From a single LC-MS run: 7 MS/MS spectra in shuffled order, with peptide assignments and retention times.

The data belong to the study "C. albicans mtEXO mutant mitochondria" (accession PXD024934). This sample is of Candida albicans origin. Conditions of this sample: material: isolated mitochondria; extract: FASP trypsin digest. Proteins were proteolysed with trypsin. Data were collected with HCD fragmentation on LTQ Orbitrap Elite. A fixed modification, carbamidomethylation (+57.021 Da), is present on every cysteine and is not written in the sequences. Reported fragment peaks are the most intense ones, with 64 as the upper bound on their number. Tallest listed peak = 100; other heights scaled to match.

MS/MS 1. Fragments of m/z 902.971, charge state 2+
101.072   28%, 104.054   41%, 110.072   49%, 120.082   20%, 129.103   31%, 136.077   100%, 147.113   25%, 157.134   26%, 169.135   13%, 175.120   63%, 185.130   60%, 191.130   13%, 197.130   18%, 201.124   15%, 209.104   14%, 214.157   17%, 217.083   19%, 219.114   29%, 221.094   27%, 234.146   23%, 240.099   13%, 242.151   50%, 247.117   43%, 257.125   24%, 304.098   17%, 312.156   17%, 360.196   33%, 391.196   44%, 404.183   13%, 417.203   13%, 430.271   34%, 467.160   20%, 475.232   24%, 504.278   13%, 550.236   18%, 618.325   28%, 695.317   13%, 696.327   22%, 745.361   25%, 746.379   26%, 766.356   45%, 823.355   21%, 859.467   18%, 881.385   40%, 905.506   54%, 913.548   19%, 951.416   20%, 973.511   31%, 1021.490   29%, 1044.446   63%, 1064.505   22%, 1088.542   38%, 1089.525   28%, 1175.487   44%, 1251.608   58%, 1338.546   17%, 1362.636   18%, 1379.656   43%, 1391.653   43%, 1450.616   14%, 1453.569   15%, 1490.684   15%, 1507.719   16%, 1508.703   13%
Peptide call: LAIQQYDNLQNISER, 0.99
Fragment ions:
136.077,immonium Y
175.120,y1
185.130,b2
1251.608,y10
391.196,y3
1379.656,y11
1088.542,y9
973.511,y8
618.325,y5
101.072,immonium Q
157.134,a2
746.379,y6
745.361,y12-H2O++
859.467,y7
1362.636,y11-NH3
1507.719,y12
1490.684,y12-NH3
504.278,y4
Eluted at 88.1 min

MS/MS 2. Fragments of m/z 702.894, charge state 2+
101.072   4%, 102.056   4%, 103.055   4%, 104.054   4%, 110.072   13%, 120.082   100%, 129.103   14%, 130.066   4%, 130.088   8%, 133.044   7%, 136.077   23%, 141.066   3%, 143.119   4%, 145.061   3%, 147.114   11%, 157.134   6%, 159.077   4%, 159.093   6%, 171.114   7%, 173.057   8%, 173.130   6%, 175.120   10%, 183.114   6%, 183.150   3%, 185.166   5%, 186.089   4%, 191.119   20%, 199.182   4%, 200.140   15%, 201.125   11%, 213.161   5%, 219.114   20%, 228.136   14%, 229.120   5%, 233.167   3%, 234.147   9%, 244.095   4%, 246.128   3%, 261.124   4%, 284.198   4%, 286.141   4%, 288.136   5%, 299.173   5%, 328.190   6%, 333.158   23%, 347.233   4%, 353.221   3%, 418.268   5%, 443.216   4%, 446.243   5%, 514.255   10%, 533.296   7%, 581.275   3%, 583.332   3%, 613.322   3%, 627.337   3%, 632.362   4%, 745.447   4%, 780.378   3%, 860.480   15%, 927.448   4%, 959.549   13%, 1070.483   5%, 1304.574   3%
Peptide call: FANLVDLVDAISK, 0.99
Fragment ions:
120.082,immonium F
333.158,b3
219.114,b2
191.119,a2
200.140,NL-CO internal
860.480,y8
129.103,y1-H2O
228.136,NL internal
959.549,y9
201.125,IS internal
147.114,y1
234.147,y2
130.088,y1-NH3
533.296,y5
183.114,IS-H2O internal
173.130,IS-CO internal
328.190,LVD internal
185.166,LV-CO internal
418.268,y4
229.120,DL internal
299.173,ANL internal
446.243,b4
213.161,LV internal
186.089,AN internal
632.362,y6
286.141,VDA internal
745.447,y7
347.233,y3
443.216,DLVD internal
Eluted at 164.5 min

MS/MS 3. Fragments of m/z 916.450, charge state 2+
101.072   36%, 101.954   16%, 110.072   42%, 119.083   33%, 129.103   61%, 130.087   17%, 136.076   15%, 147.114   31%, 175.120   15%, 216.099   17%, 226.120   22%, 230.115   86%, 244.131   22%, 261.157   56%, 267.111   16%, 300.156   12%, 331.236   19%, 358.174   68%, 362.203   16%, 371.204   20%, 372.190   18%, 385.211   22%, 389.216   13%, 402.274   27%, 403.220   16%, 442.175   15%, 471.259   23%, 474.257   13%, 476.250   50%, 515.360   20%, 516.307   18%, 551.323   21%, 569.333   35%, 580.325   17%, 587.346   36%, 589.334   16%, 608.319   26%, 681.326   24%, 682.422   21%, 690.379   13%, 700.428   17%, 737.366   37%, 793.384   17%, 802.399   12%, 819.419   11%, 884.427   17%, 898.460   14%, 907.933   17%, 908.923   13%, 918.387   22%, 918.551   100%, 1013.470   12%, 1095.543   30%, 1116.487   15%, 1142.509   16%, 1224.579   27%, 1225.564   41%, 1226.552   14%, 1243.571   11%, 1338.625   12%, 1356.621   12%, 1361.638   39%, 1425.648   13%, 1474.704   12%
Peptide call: TQQLHEFEETLSQNK, 0.99
Fragment ions:
230.115,b2
358.174,b3
129.103,y1-H2O
261.157,y2
476.250,y4
110.072,immonium H
1225.564,b10-H2O
1361.638,y11
737.366,b6
101.072,immonium Q
147.114,y1
1095.543,y9
1224.579,y10
608.319,b5
681.326,y11++
471.259,b4
244.131,y2-NH3
371.204,y3-H2O
372.190,y3-NH3
907.933,precursor-NH3++
216.099,SQ internal
793.384,y13-NH3++
580.325,a5
884.427,b7
130.087,y1-NH3
267.111,HE internal
1142.509,b9
589.334,y5
1226.552,b10-NH3
389.216,y3
1425.648,b12-H2O
690.379,y6
1013.470,b8
802.399,y7-NH3
1338.625,b11-H2O
1474.704,y12
819.419,y7
1243.571,b10
Eluted at 66.0 min

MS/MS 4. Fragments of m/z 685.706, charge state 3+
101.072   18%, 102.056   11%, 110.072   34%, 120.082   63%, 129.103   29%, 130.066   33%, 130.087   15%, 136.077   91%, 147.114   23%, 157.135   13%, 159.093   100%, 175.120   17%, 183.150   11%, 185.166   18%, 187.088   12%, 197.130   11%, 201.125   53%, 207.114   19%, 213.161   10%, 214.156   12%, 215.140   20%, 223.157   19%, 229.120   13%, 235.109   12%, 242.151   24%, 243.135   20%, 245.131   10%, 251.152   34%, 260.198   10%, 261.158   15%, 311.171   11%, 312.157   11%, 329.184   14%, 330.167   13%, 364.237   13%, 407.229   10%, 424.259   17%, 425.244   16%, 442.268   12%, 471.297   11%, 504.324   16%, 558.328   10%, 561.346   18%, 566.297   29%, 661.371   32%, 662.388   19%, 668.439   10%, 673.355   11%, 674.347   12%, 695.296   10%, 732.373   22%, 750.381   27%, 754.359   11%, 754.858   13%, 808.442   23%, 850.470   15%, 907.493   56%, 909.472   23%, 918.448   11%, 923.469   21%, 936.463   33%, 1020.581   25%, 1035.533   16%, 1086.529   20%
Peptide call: LHLSDPSWVLGSTTGPFIK, 0.99
Fragment ions:
159.093,immonium W
120.082,immonium F
907.493,y9
201.125,LS internal
110.072,immonium H
251.152,b2
936.463,b8
566.297,b5
129.103,y1-H2O
750.381,b7
1020.581,y10
147.114,y1
732.373,b7-H2O
662.388,y6
223.157,a2
561.346,y5
185.166,VL-CO internal
504.324,y4
1035.533,b9
130.087,y1-NH3
850.470,y8
364.237,b3
918.448,b8-H2O
213.161,VL internal
260.198,y2
245.131,PF internal
Eluted at 129.3 min

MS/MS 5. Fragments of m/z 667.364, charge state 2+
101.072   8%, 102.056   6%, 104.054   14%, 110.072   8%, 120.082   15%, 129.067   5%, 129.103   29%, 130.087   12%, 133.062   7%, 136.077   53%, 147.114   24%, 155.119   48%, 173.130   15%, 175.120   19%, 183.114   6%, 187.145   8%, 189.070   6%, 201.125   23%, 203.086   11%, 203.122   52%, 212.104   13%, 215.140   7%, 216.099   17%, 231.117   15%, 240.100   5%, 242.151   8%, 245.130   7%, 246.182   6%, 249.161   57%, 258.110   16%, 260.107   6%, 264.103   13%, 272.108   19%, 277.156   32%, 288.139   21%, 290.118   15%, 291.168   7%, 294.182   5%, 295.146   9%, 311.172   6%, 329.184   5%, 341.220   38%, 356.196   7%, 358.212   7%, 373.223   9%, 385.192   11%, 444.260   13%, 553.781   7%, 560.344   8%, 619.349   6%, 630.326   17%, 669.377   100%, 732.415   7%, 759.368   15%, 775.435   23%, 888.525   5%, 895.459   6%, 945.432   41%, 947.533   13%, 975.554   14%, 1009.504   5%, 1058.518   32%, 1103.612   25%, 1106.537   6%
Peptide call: VMGASLSQSQVVK, 0.99
Fragment ions:
203.122,a2
129.103,y1-H2O
1103.612,y11
147.114,y1
775.435,y7
288.139,b3
216.099,GAS internal
231.117,b2
975.554,y9
104.054,immonium M
130.087,y1-NH3
560.344,y5
101.072,immonium Q
246.182,y2
311.172,LSQ-H2O internal
260.107,MGA internal
329.184,LSQ internal
888.525,y8
Eluted at 53.4 min

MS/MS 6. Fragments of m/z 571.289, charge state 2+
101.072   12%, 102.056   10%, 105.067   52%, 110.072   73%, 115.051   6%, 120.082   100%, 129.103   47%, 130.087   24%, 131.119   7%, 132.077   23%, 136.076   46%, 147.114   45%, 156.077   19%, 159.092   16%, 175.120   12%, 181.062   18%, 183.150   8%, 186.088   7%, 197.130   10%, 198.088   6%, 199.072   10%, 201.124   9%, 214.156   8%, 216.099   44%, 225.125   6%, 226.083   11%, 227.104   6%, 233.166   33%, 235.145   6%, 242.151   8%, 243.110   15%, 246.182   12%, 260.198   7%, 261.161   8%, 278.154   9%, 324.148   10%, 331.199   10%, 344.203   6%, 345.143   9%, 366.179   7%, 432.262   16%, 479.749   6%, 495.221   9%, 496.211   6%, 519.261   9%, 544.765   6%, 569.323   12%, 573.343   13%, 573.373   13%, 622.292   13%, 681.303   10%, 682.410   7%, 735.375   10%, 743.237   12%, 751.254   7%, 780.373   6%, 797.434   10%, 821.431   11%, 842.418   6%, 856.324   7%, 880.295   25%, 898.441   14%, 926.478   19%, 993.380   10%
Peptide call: SQEDIHWVK, 0.99
Fragment ions:
110.072,immonium H
129.103,y1-H2O
147.114,y1
216.099,b2
130.087,y1-NH3
926.478,y7
432.262,y3
159.092,immonium W
569.323,y4
101.072,immonium Q
246.182,y2
102.056,immonium E
199.072,b2-NH3
797.434,y6
495.221,EDIH internal
519.261,y8-NH3++
345.143,b3
682.410,y5
366.179,DIH internal
198.088,b2-H2O
Eluted at 42.0 min

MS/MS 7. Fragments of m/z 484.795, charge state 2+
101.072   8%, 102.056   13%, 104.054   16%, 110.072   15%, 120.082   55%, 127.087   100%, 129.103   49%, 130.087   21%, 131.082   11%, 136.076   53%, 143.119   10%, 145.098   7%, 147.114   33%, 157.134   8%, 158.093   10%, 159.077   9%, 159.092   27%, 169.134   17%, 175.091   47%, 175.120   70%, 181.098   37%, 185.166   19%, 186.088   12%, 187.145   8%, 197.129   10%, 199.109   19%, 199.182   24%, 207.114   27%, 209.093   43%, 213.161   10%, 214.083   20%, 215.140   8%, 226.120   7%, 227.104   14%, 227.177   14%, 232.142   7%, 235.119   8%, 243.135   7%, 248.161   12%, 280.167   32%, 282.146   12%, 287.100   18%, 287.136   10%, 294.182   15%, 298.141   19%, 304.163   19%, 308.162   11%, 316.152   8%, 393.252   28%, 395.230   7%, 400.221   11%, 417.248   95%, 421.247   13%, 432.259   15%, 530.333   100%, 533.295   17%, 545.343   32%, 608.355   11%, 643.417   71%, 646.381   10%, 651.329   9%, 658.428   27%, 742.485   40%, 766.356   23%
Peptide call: EPVLILER, 0.99
Fragment ions:
530.333,y4
417.248,y3
643.417,y5
175.120,y1
209.093,b2-H2O
742.485,y6
304.163,y2
199.109,a2
227.104,b2
102.056,a1
421.247,b4-H2O
308.162,b3-H2O
400.221,y3-NH3
158.093,y1-NH3
287.136,y2-NH3
Eluted at 74.7 min